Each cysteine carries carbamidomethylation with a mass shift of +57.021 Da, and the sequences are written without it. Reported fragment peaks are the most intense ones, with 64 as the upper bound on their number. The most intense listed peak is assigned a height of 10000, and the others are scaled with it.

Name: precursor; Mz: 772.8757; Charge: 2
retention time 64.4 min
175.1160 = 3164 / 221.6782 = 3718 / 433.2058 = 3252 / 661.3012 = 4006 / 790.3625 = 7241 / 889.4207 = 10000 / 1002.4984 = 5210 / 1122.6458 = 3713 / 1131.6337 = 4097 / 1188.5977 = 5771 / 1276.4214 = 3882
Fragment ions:
175.12	y1
433.21	y3
790.36	y6
889.42	y7
1002.50	y8
1188.60	y10
Possible peptides:
1. LNEGELVELDEER 99%
Chemical formula: C64H105N17O27
Theoretical neutral mass: 1543.7366 Da
Error: +0.2 ppm
Share of listed intensity explained: 64%
Cleavages seen: 6 of 12
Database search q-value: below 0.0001
Protein: Band 7 domain-containing protein (SPD_1962, A0A0H2ZQD8)
Taxon: Streptococcus pneumoniae

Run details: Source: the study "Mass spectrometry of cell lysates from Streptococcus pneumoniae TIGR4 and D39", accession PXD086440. Species in the dataset: Streptococcus pneumoniae TIGR4 and Streptococcus pneumoniae D39. Digestion was done with trypsin. Measurements were performed with Q Exactive HF as the instrument.